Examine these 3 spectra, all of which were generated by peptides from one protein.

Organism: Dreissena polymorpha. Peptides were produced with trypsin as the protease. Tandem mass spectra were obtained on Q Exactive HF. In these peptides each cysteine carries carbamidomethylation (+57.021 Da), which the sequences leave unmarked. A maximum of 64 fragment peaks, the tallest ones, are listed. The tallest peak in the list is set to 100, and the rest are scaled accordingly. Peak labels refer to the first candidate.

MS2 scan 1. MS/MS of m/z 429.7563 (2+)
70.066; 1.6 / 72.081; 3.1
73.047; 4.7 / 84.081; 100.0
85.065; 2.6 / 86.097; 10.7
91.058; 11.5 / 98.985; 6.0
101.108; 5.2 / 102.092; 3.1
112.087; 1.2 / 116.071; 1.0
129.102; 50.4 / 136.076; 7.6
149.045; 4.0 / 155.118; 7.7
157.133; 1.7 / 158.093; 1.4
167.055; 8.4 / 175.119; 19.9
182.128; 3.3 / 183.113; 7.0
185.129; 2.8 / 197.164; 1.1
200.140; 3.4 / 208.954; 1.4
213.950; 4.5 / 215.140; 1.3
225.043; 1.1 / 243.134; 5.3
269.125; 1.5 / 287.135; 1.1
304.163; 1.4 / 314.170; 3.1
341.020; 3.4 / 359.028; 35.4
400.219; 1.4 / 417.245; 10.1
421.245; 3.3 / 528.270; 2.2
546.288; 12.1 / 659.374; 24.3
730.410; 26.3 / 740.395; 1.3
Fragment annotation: y1 (175.119), y2 (304.163), y3 (417.245), y4 (546.288), y5 (659.374), y6 (730.410), b2 (200.140), y1-NH3 (158.093), y2-NH3 (287.135), y3-NH3 (400.219), b2-H2O (182.128), b2-NH3 (183.113), a1 (101.108), prec-NH3++ (421.245), int. ALE (314.170), imm K-NH3 (84.081), imm L/I (86.097), imm R-NH3 (112.087)
Peptide: KALELER [99%]

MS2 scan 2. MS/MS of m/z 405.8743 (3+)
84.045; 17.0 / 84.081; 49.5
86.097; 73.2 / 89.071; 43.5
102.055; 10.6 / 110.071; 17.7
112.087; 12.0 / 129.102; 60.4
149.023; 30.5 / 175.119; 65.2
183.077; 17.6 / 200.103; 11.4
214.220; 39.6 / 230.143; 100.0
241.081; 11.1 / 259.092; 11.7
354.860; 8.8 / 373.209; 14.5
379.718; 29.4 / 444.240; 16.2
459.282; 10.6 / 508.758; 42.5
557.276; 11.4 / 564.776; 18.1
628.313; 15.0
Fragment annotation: y1 (175.119), y3 (459.282), y3++ (230.143), y6++ (379.718), y7++ (444.240), y8++ (508.758), b2 (200.103), y4-NH3 (557.276), y5-NH3 (628.313), b2-NH3 (183.077), int. EE-H2O (241.081), int. EE (259.092), imm E-H2O (84.045), imm L/I (86.097), imm E (102.055), imm R-NH3 (112.087)
Peptide: AQEEIADQRR [99%]

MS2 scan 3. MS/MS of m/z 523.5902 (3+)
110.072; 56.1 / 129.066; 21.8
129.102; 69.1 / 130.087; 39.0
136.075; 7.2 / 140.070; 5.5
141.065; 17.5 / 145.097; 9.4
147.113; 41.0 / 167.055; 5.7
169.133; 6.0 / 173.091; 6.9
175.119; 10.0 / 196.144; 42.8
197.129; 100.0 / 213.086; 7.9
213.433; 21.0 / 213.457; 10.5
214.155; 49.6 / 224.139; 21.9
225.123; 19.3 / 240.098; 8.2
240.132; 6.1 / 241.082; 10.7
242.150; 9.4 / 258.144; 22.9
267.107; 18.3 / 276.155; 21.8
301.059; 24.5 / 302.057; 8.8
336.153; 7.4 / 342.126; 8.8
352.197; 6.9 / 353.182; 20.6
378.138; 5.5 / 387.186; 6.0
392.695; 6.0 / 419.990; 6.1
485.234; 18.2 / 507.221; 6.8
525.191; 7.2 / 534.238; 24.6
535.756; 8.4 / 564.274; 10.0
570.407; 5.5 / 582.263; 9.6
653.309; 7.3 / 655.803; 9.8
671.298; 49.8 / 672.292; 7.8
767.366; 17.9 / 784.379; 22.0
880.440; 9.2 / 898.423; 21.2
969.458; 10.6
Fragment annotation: y1 (147.113), y2 (276.155), y4 (534.238), y5 (671.298), y5++ (336.153), y6 (784.379), y6++ (392.695), y7 (898.423), y8 (969.458), y8++ (485.234), y9++ (535.756), b2 (242.150), y1-H2O (129.102), y1-NH3 (130.087), y2-H2O (258.144), y3-H2O (387.186), y11-NH3++ (655.803), b2-H2O (224.139), b2-NH3 (225.123), b3-H2O (352.197), b3-NH3 (353.182), b7-H2O (767.366), b8-H2O (880.440), a2 (214.155), int. TA-CO (145.097), int. TA (173.091), int. HE (267.107), int. HEEE (525.191), imm H (110.072)
Peptide: QLQETANLHEEEK [99%]

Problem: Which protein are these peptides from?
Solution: FERM domain-containing protein (DPMN_055454, A0A9D4CQT9).

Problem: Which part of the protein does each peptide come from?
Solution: AQEEIADQRR (378-387), KALELER (388-394), QLQETANLHEEEK (395-407).

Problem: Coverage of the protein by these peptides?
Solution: Of 566 residues, they cover 30 (5%).